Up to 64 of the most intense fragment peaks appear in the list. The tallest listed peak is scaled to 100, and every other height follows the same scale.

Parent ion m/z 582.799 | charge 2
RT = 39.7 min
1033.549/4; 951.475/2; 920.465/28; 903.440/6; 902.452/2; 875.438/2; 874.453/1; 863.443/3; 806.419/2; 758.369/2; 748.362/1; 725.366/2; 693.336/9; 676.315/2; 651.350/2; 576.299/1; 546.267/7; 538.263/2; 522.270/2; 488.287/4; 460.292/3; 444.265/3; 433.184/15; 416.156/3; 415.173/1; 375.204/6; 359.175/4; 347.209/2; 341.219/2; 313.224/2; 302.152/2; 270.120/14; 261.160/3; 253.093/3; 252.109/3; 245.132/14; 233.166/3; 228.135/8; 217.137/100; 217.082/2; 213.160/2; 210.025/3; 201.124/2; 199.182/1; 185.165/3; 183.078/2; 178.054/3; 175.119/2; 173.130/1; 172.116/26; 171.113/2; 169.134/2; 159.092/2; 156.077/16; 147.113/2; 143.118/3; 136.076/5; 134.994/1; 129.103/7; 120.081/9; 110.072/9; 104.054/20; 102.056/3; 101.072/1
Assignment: MIGGLFIYNH, probability 0.99
Formula: C55H81N13O13S; Bonds covered: 9 of 9; Taxon: Homo sapiens; Measured neutral mass: 1163.583 Da; Order not fixed by the main ion series: none
Interpreted peaks:
104.054,Imm-M
110.072,Imm-H
120.081,Imm-F
136.076,Imm-Y
143.118,int(IG-CO)
156.077,y1
171.113,int(IG)
217.137,a2
228.135,int(IGG)
233.166,int(LF-CO)
245.132,b2
252.109,y2-H2O
253.093,y2-NH3
261.160,int(LF)
270.120,y2
302.152,b3
341.219,int(IGGL)
359.175,b4
375.204,int(GGLF)
415.173,y3-H2O
416.156,y3-NH3
433.184,y3
538.263,int(FIYN)
546.267,y4
676.315,y5-NH3
693.336,y5
806.419,y6
863.443,y7
903.440,y8-NH3
920.465,y8
1033.549,y9

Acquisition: Sample from Homo sapiens. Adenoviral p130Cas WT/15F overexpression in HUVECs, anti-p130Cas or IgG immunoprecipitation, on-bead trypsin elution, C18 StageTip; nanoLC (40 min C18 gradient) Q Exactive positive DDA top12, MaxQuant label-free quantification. Fragmentation method: HCD.